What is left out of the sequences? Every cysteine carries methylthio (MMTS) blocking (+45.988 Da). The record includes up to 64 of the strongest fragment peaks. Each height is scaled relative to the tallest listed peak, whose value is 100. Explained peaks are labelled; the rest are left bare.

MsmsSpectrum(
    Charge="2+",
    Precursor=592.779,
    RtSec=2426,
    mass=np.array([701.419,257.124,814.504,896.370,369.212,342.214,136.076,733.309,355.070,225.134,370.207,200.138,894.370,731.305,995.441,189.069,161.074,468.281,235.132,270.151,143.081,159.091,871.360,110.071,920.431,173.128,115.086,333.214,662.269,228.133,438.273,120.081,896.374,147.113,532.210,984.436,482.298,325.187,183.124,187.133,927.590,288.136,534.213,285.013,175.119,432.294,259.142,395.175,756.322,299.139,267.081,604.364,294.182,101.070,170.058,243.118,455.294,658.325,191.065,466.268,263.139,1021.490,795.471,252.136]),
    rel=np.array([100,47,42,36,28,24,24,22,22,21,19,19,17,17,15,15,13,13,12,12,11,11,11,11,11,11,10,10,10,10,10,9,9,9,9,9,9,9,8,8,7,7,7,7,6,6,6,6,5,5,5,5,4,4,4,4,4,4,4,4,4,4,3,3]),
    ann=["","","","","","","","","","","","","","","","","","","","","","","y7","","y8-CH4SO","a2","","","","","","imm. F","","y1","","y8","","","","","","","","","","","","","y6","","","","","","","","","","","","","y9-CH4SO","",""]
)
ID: VTLDDAFM(ox)EK
Confidence in the match: 90%
Close rivals: none in contention
Formula: C51H81N11O19S
Cleavages seen: 4 of 9
Source protein: Pyruvate kinase (pkm, A0AAD8CWA7)
Protein positions: 145-154
Neutral mass: 1183.543 Da

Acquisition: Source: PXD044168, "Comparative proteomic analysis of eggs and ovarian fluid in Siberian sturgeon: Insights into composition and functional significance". Species of origin: Acipenser baerii. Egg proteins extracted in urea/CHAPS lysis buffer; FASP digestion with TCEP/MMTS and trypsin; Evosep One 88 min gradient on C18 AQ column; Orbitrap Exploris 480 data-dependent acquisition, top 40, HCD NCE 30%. Proteins were proteolysed with trypsin. The mass spectrometer was Orbitrap Exploris 480.